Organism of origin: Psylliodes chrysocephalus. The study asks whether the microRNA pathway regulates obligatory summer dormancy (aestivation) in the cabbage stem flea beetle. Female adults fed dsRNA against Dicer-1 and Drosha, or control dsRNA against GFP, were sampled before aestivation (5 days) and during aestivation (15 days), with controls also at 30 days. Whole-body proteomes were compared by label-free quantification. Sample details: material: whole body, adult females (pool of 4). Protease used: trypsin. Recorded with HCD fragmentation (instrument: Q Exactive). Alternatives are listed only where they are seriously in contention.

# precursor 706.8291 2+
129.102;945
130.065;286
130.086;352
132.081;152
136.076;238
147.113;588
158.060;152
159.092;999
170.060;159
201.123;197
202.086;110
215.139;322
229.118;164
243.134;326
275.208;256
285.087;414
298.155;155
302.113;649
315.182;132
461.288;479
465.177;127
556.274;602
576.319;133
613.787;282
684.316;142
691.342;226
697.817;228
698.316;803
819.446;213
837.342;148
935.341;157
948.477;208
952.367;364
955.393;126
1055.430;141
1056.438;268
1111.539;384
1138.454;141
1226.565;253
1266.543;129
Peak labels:
ion	m/z
y1-H2O	129.102
y1-NH3	130.086
Imm-Y	136.076
y1	147.113
Imm-W	159.092
y2	275.208
b2	302.113
internal WK	315.182
y3	461.288
b3	465.177
y8++	556.274
y4	576.319
y9++	613.787
y5	691.342
p-H2O++	697.817
p-NH3++	698.316
b6	837.342
b7-NH3	935.341
y7	948.477
b7	952.367
y8	1111.539
b8	1138.454
y9	1226.565
b9	1266.543
Shortlist:
1. WDYEKDDWKK | 0.99
PTMs: none | Elemental formula: C66H89N15O20 | Monoisotopic mass: 1411.6408 Da | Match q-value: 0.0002 | Taxon: Psylliodes chrysocephalus | Neutral mass: 1411.644 Da